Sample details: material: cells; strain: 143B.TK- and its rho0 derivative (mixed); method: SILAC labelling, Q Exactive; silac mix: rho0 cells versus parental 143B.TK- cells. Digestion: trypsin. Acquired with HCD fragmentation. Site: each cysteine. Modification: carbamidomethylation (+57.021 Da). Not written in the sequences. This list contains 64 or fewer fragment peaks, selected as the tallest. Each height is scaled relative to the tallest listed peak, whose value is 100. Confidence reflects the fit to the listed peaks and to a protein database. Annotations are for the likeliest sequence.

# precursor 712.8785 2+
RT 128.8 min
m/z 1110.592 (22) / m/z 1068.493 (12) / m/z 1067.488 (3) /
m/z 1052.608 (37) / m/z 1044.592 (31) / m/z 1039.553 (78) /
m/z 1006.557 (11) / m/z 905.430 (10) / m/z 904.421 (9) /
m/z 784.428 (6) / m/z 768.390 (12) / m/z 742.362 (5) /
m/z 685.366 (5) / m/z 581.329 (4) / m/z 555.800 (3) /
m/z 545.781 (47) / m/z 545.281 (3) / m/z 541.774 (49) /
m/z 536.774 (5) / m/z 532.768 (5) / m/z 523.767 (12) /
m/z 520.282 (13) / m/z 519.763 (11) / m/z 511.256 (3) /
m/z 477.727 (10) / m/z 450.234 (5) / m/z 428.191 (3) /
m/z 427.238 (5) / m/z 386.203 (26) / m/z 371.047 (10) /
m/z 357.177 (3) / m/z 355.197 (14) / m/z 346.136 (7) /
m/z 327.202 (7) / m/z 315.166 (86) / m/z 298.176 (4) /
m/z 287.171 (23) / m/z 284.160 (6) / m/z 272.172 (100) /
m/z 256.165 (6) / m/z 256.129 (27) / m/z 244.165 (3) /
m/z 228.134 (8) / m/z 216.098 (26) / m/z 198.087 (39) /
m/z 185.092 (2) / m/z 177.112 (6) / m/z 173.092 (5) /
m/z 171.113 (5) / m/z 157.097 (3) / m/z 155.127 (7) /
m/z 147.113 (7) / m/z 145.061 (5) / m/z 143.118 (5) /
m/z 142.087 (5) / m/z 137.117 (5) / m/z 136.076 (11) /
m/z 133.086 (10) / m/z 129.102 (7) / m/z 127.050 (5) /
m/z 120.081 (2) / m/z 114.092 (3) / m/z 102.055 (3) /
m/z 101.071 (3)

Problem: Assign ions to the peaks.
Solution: 272.172 (y(2)) | 685.366 (y(6)) | 784.428 (y(7)) | 1039.553 (y(10)) | 520.282 (y(10) 2+) | 1110.592 (y(11)) | 555.800 (y(11) 2+) | 145.061 (b(1)) | 216.098 (b(2)) | 315.166 (b(3)) | 386.203 (b(4)) | 198.087 (b(2)-H2O) | 287.171 (a(3)) | 143.118 (internal AV-CO) | 157.097 (internal PS-CO) | 171.113 (internal AV) | 185.092 (internal PS) | 228.134 (internal NL) | 256.129 (internal APS) | 327.202 (internal VNL) | 355.197 (internal VAPS)

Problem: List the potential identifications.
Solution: (carb)-TAVAPSAVNLADPR
How sure: 99%

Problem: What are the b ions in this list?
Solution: b1, b2, b3 and b4.

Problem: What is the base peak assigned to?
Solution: The m/z 272.172 peak is y(2), meaning the last 2 residues (PR), charge 1+.

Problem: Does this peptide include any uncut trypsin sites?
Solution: Count: 0.

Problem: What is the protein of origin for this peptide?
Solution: Serine/arginine repetitive matrix protein 2 (SRRM2, Q9UQ35), residues 2275 to 2288.